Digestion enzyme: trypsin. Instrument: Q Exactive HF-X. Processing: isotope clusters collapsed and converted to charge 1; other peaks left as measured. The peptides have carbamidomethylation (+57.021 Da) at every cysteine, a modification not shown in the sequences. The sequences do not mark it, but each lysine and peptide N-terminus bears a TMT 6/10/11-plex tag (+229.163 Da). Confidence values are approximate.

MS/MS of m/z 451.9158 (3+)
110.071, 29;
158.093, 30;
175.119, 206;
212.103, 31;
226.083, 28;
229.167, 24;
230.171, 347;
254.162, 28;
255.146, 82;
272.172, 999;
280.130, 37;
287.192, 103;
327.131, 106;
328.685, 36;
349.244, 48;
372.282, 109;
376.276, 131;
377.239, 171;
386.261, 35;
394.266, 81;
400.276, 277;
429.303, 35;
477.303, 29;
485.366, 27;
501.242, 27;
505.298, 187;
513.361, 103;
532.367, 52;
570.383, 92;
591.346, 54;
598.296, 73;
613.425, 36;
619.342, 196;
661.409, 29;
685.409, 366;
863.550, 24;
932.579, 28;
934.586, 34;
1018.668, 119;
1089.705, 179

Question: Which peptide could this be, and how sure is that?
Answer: GLLGDAPNDPR
Confidence: very strong, 99%

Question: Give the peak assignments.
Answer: 175.12 [y1 +R] | 272.17 [y2 +P] | 501.24 [y4 +ND] | 598.30 [y5 +P] | 287.19 [b1 +G] | 400.28 [b2 +L] | 513.36 [b3 +L] | 570.38 [b4 +G] | 685.41 [b5 +D] | 158.09 [y1-NH3] | 254.16 [y2-H2O] | 255.15 [y2-NH3] | 372.28 [a2] | 485.37 [a3] | 212.10 [internal PN] | 327.13 [internal PND] | 230.17 [whole tag]

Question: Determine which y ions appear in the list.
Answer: y1, y2, y4 and y5.

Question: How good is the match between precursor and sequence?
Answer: The theoretical m/z is 451.9156, which gives an error of +0.3 ppm.